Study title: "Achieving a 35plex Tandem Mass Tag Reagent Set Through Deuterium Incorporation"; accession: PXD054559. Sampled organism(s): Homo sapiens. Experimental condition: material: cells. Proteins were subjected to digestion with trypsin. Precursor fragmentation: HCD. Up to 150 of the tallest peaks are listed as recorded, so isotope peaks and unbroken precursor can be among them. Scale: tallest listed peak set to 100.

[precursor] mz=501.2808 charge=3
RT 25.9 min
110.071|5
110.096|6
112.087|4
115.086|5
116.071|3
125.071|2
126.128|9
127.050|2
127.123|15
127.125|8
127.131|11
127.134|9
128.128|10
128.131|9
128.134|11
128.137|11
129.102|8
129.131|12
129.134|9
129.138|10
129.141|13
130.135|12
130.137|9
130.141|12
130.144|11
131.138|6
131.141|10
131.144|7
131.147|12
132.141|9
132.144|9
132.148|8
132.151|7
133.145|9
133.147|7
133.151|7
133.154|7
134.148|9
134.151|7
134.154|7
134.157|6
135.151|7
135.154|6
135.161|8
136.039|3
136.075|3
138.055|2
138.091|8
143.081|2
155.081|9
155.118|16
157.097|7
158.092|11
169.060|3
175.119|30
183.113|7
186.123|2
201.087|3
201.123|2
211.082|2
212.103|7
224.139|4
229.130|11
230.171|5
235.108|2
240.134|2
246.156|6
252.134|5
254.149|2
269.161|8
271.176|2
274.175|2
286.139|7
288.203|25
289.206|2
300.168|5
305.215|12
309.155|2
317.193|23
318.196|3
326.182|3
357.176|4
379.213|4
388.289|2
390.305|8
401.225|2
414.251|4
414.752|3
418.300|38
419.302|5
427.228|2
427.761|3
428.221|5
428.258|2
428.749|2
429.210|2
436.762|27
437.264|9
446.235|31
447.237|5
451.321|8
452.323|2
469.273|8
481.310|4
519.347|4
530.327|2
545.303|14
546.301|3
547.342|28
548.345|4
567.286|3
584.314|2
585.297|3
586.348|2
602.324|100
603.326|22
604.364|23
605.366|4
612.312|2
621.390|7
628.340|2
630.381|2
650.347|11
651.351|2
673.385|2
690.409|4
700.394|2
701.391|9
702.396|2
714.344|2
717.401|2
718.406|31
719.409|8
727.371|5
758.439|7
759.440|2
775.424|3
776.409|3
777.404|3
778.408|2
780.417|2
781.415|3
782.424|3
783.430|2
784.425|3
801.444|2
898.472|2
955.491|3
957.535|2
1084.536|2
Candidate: [+304.2071]-LEGNT[-18.0106]VGVEAAR
Confidence: high, 90%
Cleavages seen: 11 of 11; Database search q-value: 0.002; Measured neutral mass: 1500.821 Da
Labelled peaks: 602.324 = y6, 418.300 = b1, 446.235 = y4, 718.406 = b4, 175.119 = y1, 547.342 = b2, 604.364 = b3, 317.193 = y3, 603.326 = y6 isotope, 155.118 = T[-18.0106]V-CO internal, 127.123 = tag reporter, 545.303 = y5, 129.141 = tag reporter, 129.131 = tag reporter, 305.215 = intact tag, 130.135 = tag reporter, 131.147 = tag reporter, 130.141 = tag reporter, 130.144 = tag reporter, 128.134 = tag reporter, 128.137 = tag reporter, 229.130 = y2-NH3, 127.131 = tag reporter, 158.092 = y1-NH3, 129.138 = tag reporter, 131.141 = tag reporter, 128.128 = tag reporter, 130.137 = tag reporter, 127.134 = tag reporter, 128.131 = tag reporter, 133.145 = tag reporter, 134.148 = tag reporter, 132.141 = tag reporter, 126.128 = tag reporter, 129.134 = tag reporter, 132.144 = tag reporter, 701.391 = y7, 390.305 = a1, 719.409 = b4 isotope, 129.102 = VG-CO internal, 132.148 = tag reporter, 135.161 = tag reporter, 127.125 = tag reporter, 133.147 = tag reporter, 135.151 = tag reporter, 133.154 = tag reporter, 183.113 = T[-18.0106]V internal, 157.097 = VG internal, 134.154 = tag reporter, 286.139 = GVE internal, 134.151 = tag reporter, 133.151 = tag reporter, 132.151 = tag reporter, 131.144 = tag reporter, 131.138 = tag reporter, 246.156 = y2, 135.154 = tag reporter, 134.157 = tag reporter, 428.221 = y4-H2O, 447.237 = y4 isotope, 419.302 = b1 isotope, 300.168 = y3-NH3, 115.086 = AA-CO internal, 690.409 = a4, 519.347 = a2, 548.345 = b2 isotope, 605.366 = b3 isotope, 112.087 = imm. R-NH3, 357.176 = GVEA internal, 585.297 = y6-NH3, 955.491 = y10, 318.196 = y3 isotope, 784.425 = y8, 201.087 = EA internal, 957.535 = b7, 586.348 = b3-H2O, 702.396 = y7 isotope, 1084.536 = y11, 429.210 = y4-NH3, 584.314 = y6-H2O, 143.081 = AA internal, 240.134 = T[-18.0106]VG internal, 801.444 = b5, 700.394 = b4-H2O, 898.472 = y9